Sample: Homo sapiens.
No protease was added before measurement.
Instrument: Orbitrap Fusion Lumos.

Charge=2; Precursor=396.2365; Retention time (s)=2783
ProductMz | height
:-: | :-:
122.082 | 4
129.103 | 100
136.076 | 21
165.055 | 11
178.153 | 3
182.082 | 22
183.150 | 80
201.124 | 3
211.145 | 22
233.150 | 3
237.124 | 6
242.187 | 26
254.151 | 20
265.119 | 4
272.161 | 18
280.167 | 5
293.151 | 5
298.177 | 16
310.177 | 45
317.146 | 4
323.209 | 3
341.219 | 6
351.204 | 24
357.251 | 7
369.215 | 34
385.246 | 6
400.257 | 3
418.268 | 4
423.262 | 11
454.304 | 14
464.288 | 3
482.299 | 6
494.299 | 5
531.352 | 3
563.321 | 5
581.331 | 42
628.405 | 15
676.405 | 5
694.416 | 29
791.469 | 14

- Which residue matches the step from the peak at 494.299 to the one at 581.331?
  The observed gap, 87.032, agrees with the residue mass of serine (S), 87.032.

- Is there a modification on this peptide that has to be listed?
  Modifications to report: none.

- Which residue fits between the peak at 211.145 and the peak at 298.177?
  Gap: 87.032 | Match: serine (S) | Residue mass: 87.032

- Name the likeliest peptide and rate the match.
  PLSALKY
Estimated confidence: 90%

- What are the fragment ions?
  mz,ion
183.150,a2
310.177,y2
581.331,y5
369.215,b4
694.416,y6
242.187,int(LK)
351.204,b4-18
182.082,y1
211.145,b2
136.076,Y immonium
254.151,int(LSA-18)
272.161,int(LSA)
298.177,b3
791.469,p
454.304,a5
423.262,y3
482.299,b5
385.246,int(LSAL)
341.219,a4
280.167,b3-18
293.151,y2-17
676.405,y6-18
563.321,y5-18
494.299,y4
464.288,b5-18
400.257,int(SALK)
201.124,int(LS)

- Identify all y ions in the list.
  y1, y2, y3, y4, y5 and y6.

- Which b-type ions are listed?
  b2, b3, b4 and b5.